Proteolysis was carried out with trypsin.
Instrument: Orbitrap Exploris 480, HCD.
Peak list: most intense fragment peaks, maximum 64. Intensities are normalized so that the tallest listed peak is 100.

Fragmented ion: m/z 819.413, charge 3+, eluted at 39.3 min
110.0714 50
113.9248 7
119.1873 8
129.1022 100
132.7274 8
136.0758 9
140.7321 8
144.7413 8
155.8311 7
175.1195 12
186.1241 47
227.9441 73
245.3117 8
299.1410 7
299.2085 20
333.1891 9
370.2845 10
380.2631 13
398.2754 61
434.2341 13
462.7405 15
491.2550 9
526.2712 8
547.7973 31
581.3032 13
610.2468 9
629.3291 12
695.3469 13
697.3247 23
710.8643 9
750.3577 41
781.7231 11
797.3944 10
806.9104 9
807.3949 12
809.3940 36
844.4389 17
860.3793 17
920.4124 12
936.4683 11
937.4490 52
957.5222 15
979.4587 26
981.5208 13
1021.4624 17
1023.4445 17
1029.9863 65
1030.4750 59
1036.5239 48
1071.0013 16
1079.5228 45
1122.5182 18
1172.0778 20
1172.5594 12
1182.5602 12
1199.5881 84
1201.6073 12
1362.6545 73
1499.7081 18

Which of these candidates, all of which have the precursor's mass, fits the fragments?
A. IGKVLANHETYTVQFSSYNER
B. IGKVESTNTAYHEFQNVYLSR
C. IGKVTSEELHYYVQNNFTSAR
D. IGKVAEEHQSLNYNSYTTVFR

IGKVTSEELHYYVQNNFTSAR, labeled C.

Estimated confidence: 99%
Fragment assignments: 110.07 (Imm-H) | 136.08 (Imm-Y) | 175.12 (y1) | 186.12 (GK internal) | 299.21 (b3) | 333.19 (y3) | 370.28 (a4) | 380.26 (b4-18) | 398.28 (b4) | 434.23 (y4) | 547.80 (b10^2+) | 581.30 (y5) | 629.33 (b11^2+) | 695.35 (y6) | 710.86 (b12^2+) | 750.36 (y12^2+) | 781.72 (y20^3+) | 806.91 (y13^2+) | 809.39 (y7) | 844.44 (b8) | 920.41 (y8-17) | 937.45 (y8) | 957.52 (b9) | 979.46 (y16^2+) | 1021.46 (y17-17^2+) | 1029.99 (y17^2+) | 1036.52 (y9) | 1071.00 (y18-17^2+) | 1079.52 (y18^2+) | 1172.08 (y20^2+) | 1182.56 (y10-17) | 1199.59 (y10) | 1362.65 (y11) | 1499.71 (y12)